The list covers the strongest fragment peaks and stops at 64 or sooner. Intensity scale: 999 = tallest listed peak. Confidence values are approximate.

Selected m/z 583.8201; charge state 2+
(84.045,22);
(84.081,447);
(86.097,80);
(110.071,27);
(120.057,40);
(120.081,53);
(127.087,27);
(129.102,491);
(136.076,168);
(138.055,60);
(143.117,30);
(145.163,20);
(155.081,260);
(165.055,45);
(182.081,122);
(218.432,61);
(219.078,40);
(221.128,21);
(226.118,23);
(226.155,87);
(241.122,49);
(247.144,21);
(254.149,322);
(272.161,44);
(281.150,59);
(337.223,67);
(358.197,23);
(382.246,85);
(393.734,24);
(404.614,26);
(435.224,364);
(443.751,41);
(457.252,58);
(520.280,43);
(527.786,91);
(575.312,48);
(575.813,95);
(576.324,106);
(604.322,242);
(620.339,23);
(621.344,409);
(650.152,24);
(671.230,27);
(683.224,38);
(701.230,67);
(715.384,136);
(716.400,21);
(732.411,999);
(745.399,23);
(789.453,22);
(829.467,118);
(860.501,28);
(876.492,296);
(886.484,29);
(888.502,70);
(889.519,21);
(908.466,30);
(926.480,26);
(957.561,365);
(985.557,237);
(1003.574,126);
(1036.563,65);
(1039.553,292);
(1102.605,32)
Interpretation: RVSNFKPGVY
Probability: 99%
Elemental formula: C54H83N15O14 | Precursor error: +1.1 ppm | Share of listed intensity explained: 54% | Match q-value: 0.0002 | From protein: Transcription elongation factor SPT4 (SUPT4H1, P63272) | Residues: 76-85 | Protein's organism: Homo sapiens | Order not fixed by the main ion series: R1-N4
Ion assignments: 84.081 imm(K-NH3); 120.081 imm(F); 136.076 imm(Y); 182.081 y1; 254.149 internal PGV; 281.150 y2; 358.197 b6-NH3^2+; 382.246 internal KPGV; 435.224 y4; 443.751 b8^2+; 457.252 b4; 575.312 prec-NH3^2+; 576.324 a5; 604.322 b5; 715.384 b6-NH3; 732.411 b6; 829.467 b7; 886.484 b8; 957.561 a9; 985.557 b9

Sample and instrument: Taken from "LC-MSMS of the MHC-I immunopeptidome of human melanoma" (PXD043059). organism=Homo sapiens. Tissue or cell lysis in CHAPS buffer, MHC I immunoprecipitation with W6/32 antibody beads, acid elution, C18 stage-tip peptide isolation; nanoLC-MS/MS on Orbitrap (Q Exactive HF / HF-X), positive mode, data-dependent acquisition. Sample details: extract: MHC class I immunoprecipitated peptides. The analysis was done without digesting the sample with a protease.